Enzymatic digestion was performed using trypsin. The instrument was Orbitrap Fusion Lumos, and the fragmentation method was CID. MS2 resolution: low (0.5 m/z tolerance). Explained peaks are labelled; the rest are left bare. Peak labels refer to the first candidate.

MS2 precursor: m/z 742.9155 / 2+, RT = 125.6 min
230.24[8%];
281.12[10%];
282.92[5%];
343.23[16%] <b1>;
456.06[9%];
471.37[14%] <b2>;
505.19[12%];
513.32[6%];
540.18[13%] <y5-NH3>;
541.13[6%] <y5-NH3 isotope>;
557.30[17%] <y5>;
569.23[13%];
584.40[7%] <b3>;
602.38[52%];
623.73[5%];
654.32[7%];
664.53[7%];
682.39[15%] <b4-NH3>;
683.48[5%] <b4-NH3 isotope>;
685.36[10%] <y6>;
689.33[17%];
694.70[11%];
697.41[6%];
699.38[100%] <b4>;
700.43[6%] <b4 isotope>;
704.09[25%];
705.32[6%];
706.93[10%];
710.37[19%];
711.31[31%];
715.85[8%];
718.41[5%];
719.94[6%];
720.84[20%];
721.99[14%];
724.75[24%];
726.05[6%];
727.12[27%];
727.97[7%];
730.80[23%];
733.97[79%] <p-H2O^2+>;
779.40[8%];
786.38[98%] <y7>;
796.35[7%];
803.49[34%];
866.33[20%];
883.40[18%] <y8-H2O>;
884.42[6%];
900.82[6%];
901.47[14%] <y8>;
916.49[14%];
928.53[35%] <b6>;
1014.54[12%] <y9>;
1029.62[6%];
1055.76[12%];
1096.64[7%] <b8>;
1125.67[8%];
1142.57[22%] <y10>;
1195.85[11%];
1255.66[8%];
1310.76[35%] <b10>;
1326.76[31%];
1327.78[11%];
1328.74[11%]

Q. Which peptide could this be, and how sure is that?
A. [TMT6plex]-LQLDTQPAVDR (prob. 99%)

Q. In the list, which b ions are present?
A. b1, b2, b3, b4, b6, b8 and b10.